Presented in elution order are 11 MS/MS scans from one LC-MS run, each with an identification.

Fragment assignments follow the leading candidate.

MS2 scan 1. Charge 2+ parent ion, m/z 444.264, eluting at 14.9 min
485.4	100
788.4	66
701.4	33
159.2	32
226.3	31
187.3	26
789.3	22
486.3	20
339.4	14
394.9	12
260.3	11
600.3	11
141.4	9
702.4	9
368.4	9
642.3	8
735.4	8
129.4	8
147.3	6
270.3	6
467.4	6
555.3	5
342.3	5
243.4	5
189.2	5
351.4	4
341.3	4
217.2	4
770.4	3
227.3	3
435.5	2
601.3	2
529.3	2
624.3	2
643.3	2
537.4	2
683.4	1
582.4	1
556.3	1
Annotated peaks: y1 +K 147.3; y2 +L 260.3; y4 +PK 485.4; y5 +D 600.3; y6 +T 701.4; y6 2+ 351.4; y7 +S 788.4; y7 2+ 394.9; b2 +VS 187.3; y4-H2O 467.4; y5-H2O 582.4; y6-H2O 683.4; y6-H2O 2+ 342.3; y7-H2O 770.4; b3-H2O 270.3; a2 159.2; precursor-H2O 2+ 435.5; y4 13C 486.3; y5 13C 601.3; y6 13C 702.4; y7 13C 789.3
What it could be:
* VSTDPKLK (confident, 99%)

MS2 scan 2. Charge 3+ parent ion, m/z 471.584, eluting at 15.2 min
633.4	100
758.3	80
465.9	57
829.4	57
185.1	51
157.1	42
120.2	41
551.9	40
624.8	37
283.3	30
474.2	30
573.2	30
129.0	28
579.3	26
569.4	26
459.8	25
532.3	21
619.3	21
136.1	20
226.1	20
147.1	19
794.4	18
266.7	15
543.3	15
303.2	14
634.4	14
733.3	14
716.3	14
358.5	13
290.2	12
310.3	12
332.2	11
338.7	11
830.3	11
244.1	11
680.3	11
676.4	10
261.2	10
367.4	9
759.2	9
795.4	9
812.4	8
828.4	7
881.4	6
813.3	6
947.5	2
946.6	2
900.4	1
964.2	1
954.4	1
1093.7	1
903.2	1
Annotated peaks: y1 +K 147.1; y2 +R 303.2; y4 +TQ 532.3; y4 2+ 266.7; y5 +S 619.3; y6 +G 676.4; y6 2+ 338.7; y7 +G 733.3; y7 2+ 367.4; y9 +VN 946.6; y9 2+ 474.2; y10 2+ +R 551.9; y11 2+ +Y 633.4; b5 680.3; b7 +GG 794.4; b8 +S 881.4; y1-H2O 129.0; y7-NH3 716.3; y5 2+ or y9-H2O 3+ 310.3; y10-NH3 2+ or y10-H2O 2+ 543.3; precursor-H2O 3+ 465.9; imm. F 120.2; imm. Y 136.1; b7 13C 795.4
What it could be:
* FYRVNGGSTQRK (confident, 99%)

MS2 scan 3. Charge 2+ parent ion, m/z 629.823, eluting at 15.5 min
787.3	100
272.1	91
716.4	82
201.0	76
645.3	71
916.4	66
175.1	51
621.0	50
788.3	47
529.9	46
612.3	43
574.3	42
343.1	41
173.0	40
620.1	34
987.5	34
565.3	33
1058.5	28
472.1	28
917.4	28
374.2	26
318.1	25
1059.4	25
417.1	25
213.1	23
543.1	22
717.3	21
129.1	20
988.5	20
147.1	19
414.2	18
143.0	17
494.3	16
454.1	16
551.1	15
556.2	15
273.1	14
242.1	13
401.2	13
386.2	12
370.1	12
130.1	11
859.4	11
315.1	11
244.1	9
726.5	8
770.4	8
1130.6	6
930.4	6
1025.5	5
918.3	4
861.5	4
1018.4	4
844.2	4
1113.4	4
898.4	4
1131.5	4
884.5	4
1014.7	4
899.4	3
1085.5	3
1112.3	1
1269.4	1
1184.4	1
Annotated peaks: y1 +K 147.1; y3 +AR 374.2; y5 +AE 574.3; y6 +A 645.3; y7 +A 716.4; y8 +A 787.3; y9 +E 916.4; y10 +A 987.5; y10 2+ 494.3; y11 +A 1058.5; y11 2+ 529.9; b2 +AE 201.0; b3 +A 272.1; b4 +A 343.1; b5 +E 472.1; b6 +A 543.1; b12 1112.3; y1-H2O 129.1; y5-H2O 556.2; y8-NH3 770.4; y9-H2O 898.4; b5-H2O 454.1; a2 173.0; a3 244.1; a4 315.1; precursor-H2O 2+ 621.0; y7 13C 717.3; y8 13C 788.3; y9 13C 917.4; y10 13C 988.5
What it could be:
* AEAAEAAAAEARK (confident, 99%)

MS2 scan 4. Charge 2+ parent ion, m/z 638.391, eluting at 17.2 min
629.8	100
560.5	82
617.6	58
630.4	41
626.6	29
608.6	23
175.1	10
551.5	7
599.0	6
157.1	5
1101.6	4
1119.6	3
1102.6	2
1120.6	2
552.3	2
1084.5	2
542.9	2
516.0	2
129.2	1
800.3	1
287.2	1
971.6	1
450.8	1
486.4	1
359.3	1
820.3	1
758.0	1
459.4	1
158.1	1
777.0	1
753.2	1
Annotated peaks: y1 +R 175.1; y3 +LA 359.3; y10 1119.6; y10 2+ 560.5; y1-H2O 157.1; precursor-H2O 2+ 629.8; y10 13C 1120.6
What it could be:
* RLSVRPAHLAR (confident, 99%)

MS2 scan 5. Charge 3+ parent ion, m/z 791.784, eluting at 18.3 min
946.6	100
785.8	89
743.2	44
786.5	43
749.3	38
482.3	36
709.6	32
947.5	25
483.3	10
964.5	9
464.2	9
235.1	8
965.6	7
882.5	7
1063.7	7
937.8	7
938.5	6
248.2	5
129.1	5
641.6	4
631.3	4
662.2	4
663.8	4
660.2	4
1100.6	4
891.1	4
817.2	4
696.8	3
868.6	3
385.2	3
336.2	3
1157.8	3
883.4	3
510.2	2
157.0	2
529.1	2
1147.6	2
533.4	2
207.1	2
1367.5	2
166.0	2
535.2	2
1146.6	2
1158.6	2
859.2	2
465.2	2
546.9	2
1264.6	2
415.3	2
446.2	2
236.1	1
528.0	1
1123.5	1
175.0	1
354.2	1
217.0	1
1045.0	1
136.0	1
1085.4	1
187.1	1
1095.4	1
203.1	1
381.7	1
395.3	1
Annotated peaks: y2 +TK 248.2; y3 +H 385.2; y4 +P 482.3; y9 964.5; b11 2+ 641.6; b16 2+ 882.5; b17 2+ +K 946.6; b19 2+ +PH 1063.7; b19 3+ 709.6; b20 3+ +T 743.2; y4-H2O 464.2; b4-H2O 510.2; precursor-H2O 3+ 785.8; y4-H2O 13C 465.2; y4 13C 483.3; y9 13C 965.6
What it could be:
* REEIERGQVLAKPGSIKPHTK (confident, 99%)

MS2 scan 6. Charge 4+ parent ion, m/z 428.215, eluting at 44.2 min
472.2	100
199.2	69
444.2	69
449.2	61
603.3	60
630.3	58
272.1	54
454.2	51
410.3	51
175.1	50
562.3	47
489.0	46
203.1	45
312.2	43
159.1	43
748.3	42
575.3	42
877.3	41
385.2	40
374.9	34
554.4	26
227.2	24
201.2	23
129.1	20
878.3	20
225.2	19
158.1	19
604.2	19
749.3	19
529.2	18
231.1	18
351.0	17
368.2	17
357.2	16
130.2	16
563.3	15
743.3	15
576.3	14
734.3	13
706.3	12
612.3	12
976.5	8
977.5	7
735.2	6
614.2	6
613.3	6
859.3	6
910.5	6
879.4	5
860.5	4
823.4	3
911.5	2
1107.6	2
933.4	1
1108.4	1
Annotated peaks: y1 +R 175.1; y2 +H 312.2; y3 +H 449.2; y3 2+ 225.2; y4 +L 562.3; y5 +W 748.3; y5 2+ 374.9; y6 +E 877.3; y7 +V 976.5; y7 2+ 489.0; y8 +M 1107.6; y8 2+ 554.4; b2 +RD 272.1; b3 +L 385.2; b4 +S 472.2; b5 +M 603.3; b6 +M 734.3; y1-NH3 158.1; y6-H2O 859.3; b4-H2O 454.2; a1 129.1; a3 357.2; a6 706.3; b9 2+ or a5 575.3; imm. W 159.1; y4 13C 563.3; b5 13C 604.2; b6 13C 735.2; y5 13C 749.3; y6-H2O 13C 860.5; y6 13C 878.3; y8 13C 1108.4
What it could be:
* RDLSMMVEWLHHR (confident, 99%)

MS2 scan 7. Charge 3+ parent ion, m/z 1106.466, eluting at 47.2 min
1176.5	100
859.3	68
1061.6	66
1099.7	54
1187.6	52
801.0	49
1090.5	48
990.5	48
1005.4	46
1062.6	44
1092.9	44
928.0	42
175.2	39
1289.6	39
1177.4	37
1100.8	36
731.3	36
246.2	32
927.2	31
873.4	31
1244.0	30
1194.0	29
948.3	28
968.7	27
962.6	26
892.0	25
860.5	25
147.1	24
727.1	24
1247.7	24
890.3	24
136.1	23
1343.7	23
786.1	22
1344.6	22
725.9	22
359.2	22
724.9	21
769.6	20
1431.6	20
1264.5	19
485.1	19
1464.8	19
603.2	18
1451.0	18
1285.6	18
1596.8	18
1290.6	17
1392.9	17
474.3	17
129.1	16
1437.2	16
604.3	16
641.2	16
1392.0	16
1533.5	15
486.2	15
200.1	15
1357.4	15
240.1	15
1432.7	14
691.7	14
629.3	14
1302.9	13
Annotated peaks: y1 +R 175.2; y2 +A 246.2; y3 +L 359.2; y5 +DE 603.2; y6 +Q 731.3; y7 +Q 859.3; y8 +M 990.5; y9 +A 1061.6; y10 +D 1176.5; y11 +I 1289.6; b4 485.1; b7 +NQY 890.3; b8 +D 1005.4; b11 +SGD 1264.5; imm. Y 136.1; y7 13C 860.5; y9 13C 1062.6; y10 13C 1177.4; y11 13C 1290.6
What it could be:
* EAQRNQYDSGDQYNDDEIDAMQQDELAR (confident, 99%)

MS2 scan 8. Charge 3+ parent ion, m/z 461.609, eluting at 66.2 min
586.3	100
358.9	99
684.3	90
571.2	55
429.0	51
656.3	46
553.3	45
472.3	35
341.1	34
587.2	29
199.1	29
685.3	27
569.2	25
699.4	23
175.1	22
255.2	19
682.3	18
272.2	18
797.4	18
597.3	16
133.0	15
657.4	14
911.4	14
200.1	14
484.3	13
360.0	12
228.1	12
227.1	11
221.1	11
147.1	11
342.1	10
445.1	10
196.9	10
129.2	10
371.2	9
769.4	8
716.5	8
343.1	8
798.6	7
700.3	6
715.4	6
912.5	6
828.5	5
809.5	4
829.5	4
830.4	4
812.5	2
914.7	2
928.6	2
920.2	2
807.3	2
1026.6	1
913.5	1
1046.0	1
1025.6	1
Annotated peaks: y1 +R 175.1; y4 +LSP 472.3; y5 +N 586.3; y6 +L 699.4; y7 +L 812.5; b3 +RDV 371.2; b4 +L 484.3; b5 +S 571.2; b6 +L 684.3; b7 +L 797.4; b8 +N 911.4; y5-NH3 569.2; b5-H2O 553.3; y2-NH3 or b2-NH3 255.2; y2 or b2 272.2; y5 13C 587.2; b6 13C 685.3; y6 13C 700.3; b7 13C 798.6; b8 13C 912.5
What it could be:
* RDVLSLLNLSPR (confident, 99%)

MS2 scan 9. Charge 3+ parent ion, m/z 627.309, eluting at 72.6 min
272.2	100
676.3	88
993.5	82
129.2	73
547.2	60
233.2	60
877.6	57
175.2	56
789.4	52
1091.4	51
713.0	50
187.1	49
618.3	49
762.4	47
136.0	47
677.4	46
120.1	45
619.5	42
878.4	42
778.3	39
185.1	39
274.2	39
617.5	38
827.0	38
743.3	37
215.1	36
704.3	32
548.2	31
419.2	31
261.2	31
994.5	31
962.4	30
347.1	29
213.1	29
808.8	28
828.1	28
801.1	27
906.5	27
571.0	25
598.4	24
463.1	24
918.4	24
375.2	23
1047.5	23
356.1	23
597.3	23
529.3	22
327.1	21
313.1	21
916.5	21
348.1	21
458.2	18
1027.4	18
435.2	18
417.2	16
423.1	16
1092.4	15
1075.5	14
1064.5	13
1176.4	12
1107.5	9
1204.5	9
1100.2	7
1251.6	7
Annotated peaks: y1 +R 175.2; y3 +MI 419.2; y4 +Q 547.2; y4 2+ 274.2; y5 +E 676.3; y6 +L 789.4; y7 +E 918.4; y8 +E 1047.5; y9 +E 1176.4; b4 458.2; b6 +M[Oxidation]V 704.3; b7 2+ +E 417.2; b8 +E 962.4; b9 +E 1091.4; b10 +L 1204.5; y4-H2O 529.3; y5 13C 677.4; b9 13C 1092.4
What it could be:
* KLSEM[Oxidation]VEEELEQMIR (confident, 99%)

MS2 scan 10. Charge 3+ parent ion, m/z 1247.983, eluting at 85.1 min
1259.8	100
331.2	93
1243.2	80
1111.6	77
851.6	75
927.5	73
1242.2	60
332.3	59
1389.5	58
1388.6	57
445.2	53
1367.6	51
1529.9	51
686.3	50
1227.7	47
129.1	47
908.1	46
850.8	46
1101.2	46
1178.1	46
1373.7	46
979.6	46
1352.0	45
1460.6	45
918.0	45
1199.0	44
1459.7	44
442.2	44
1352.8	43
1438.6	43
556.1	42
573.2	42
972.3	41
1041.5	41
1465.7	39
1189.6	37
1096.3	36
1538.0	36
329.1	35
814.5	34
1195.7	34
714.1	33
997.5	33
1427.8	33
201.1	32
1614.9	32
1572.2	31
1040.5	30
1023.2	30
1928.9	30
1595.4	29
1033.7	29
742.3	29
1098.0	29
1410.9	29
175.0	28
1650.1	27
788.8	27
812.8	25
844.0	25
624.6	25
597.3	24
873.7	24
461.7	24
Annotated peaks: y3 +PSK 331.2; y4 +N 445.2; y5 +Q 573.2; y6 +I 686.3; y7 +Q 814.5; y8 +L 927.5; y9 +L 1040.5; y10 +A 1111.6; y18 1928.9; y22 2+ 1178.1; y30 3+ 1101.2; b2 +IS 201.1; b4 +IQ 442.2; b9 997.5; b12 +EFD 1388.6; b13 +A 1459.7; b17 3+ 624.6; b18 2+ +S 979.6; b23 2+ 1259.8; b25 2+ +IA 1352.0; y1-H2O 129.1; precursor-H2O 3+ 1242.2; b12 13C 1389.5; b13 13C 1460.6
What it could be:
* ISIQLNDGREFDAKLIGSDDQSDIALLQIQNPSK (confident, 99%)

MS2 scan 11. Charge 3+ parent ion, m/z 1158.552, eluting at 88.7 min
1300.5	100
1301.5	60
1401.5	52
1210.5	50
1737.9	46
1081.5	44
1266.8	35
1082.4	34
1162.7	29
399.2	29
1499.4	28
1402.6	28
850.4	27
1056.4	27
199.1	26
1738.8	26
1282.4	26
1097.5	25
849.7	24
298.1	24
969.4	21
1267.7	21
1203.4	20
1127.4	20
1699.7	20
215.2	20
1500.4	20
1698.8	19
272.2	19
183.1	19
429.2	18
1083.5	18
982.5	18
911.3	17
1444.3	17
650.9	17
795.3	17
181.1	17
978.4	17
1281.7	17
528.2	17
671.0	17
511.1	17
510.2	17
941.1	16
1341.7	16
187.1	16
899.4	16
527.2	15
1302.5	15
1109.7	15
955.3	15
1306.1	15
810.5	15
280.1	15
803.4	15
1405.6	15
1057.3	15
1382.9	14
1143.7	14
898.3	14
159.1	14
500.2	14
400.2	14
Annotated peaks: y4 511.1; y8 898.3; y9 +A 969.4; y10 +S 1056.4; y11 +F 1203.4; y12 +P 1300.5; y12 2+ 650.9; y13 +T 1401.5; y16 +PTV 1698.8; y16 2+ 849.7; y18 2+ +PL 955.3; b11 1162.7; y12-H2O 1282.4; b19-H2O 2+ 978.4; y10 13C 1057.3; y12 13C 1301.5; y13 13C 1402.6; y16 13C 1699.7
What it could be:
* TTTTASMQINLNSSDPLPTVTPFSASNADSYNK (fairly confident, 90%)

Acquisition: Proteins were subjected to digestion with trypsin. MS/MS on Orbitrap Fusion, fragmentation by HCD. Fragment masses are of low resolution, good to about 0.5 m/z.